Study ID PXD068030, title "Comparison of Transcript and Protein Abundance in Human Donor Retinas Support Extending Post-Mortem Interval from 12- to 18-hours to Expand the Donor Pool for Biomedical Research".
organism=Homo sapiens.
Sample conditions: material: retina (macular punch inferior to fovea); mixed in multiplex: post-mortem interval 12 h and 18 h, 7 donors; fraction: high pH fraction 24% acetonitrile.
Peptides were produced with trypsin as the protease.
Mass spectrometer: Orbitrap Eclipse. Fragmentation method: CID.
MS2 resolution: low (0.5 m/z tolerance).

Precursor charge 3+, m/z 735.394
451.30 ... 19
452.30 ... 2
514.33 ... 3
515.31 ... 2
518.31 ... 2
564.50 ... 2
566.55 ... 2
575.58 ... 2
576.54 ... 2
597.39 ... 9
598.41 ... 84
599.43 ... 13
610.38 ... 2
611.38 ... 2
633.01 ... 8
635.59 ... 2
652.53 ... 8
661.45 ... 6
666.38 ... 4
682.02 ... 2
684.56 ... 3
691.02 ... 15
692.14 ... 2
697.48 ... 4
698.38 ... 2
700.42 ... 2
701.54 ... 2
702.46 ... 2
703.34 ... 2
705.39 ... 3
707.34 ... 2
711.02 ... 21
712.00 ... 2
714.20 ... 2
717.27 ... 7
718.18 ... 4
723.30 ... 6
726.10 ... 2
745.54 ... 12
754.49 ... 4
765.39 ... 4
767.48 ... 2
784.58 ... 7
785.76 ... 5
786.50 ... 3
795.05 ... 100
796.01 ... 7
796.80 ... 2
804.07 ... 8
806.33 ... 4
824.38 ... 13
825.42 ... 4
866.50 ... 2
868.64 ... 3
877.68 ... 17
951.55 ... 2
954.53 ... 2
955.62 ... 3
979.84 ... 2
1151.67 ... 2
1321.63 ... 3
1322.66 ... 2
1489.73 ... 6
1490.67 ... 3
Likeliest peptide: TYTDELTPIESAVSVFK[+304.2071] [99%]
PTMs: a TMTpro tag on K17 | Monoisotopic mass: 2203.1585 Da | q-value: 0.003 | Source protein: NADH dehydrogenase [ubiquinone] iron-sulfur protein 3, mitochondrial (NDUFS3, O75489) | Species: Homo sapiens | Neutral mass: 2203.160 Da | Order taken from the database: T1-E5, P8-S11
Annotated peaks:
795.05,b15-H2O^2
598.41,y2
711.02,b13^2
451.30,y1
877.68,b16^2
691.02,y10^2
824.38,b7
599.43,y2 iso1
745.54,b14-H2O^2
804.07,b15^2
784.58,y4
1489.73,b14-H2O
723.30,b6
661.45,b12^2
697.48,y3
806.33,b7-H2O
754.49,b14^2
825.42,b7 iso1
705.39,b6-H2O
1490.67,b14-H2O iso1
1321.63,b12
698.38,y3 iso1
610.38,b5
866.50,y5-NH3
954.53,y6
1322.66,b12 iso1